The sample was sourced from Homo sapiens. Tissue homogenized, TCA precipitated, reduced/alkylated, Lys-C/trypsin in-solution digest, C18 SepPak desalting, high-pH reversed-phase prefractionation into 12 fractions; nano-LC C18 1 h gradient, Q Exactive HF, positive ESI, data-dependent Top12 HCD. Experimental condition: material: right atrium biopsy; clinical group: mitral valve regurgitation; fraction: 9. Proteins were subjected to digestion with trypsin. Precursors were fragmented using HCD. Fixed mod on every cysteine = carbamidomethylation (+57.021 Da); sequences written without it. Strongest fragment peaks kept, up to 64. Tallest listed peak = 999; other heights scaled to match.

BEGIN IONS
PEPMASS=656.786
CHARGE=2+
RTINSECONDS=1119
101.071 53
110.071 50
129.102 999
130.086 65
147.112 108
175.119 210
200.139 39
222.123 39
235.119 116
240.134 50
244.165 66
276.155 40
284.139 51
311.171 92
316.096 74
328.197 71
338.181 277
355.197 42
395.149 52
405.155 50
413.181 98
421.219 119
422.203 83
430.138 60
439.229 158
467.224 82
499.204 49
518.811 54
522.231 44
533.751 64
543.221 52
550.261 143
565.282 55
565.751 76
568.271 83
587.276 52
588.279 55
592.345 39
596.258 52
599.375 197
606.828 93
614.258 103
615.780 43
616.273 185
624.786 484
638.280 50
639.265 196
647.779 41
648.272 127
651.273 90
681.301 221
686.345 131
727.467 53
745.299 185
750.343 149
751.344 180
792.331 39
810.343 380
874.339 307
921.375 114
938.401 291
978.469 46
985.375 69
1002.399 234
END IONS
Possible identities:
#1 [-17.0265]-QAKQEMM[+15.9949]EYR: 99%
Chemical formula: C54H85N15O19S2 | Calculated monoisotopic mass: 1311.5588 Da | Intensity explained: 50% | Bonds covered: 8 of 9 | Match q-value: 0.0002 | Taxon: Homo sapiens | Measured neutral mass: 1311.557 Da
Identified fragments:
101.071: Q immonium
175.119: y1
311.171: b3
328.197: int AKQ
338.181: y2
421.219: b4-H2O
422.203: b4-NH3
439.229: b4
467.224: y3
533.751: y8-CH4SO^2+
550.261: b5-H2O
565.751: y8^2+
568.271: b5
614.258: y4
624.786: parent-CH4SO^2+
647.779: parent-H2O^2+
648.272: parent-NH3^2+
681.301: b6-H2O
745.299: y5
810.343: y6-CH4SO
874.339: y6
938.401: y7-CH4SO
985.375: y7-NH3
1002.399: y7